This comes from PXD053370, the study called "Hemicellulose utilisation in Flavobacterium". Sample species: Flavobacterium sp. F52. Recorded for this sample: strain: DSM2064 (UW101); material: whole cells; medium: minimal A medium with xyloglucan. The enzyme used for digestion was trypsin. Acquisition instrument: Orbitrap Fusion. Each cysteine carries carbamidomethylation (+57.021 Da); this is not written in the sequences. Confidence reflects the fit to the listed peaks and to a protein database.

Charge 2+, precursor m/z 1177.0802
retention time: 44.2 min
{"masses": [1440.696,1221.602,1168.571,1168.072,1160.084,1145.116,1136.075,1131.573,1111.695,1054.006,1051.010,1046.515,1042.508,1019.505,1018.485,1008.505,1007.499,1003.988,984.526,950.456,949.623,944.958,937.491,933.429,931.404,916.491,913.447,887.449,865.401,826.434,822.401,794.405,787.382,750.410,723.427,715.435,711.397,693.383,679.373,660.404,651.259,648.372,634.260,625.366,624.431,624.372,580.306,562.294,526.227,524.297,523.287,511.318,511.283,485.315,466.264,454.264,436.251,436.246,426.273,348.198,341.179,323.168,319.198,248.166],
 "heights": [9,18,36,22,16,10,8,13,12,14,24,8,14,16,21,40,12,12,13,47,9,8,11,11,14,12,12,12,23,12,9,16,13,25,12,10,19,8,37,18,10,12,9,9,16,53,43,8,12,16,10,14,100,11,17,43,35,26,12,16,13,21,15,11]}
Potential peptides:
1) [+26.0157]-GGLSLGLSGFSFWSHDVGGFATK	90%
Modifications: an acetaldehyde adduct on the N-terminus
Monoisotopic mass: 2352.1539 Da
Stretches of unproven order: G1-S4, G9-W13, S14-H15, A21-K23
Fragment assignments: y(3) at 319.20 | y(4) at 466.26 | y(5) at 523.29 | y(6) at 580.31 | y(7) at 679.37 | y(8) at 794.41 | y(10) at 1018.49 | y(16)++ at 865.40 | y(18)++ at 950.46 | b(4) at 341.18 | b(5) at 454.26 | b(6) at 511.28 | b(7) at 624.37 | b(8) at 711.40 | b(17)++ at 887.45 | y(6)-H2O at 562.29 | y(9)-H2O at 913.45 | b(4)-H2O at 323.17 | b(5)-H2O at 436.25 | b(8)-H2O at 693.38 | b(9)-H2O at 750.41 | b(11)-H2O at 984.53 | b(12)-H2O at 1131.57 | p-H2O++ at 1168.07 | p-NH3++ at 1168.57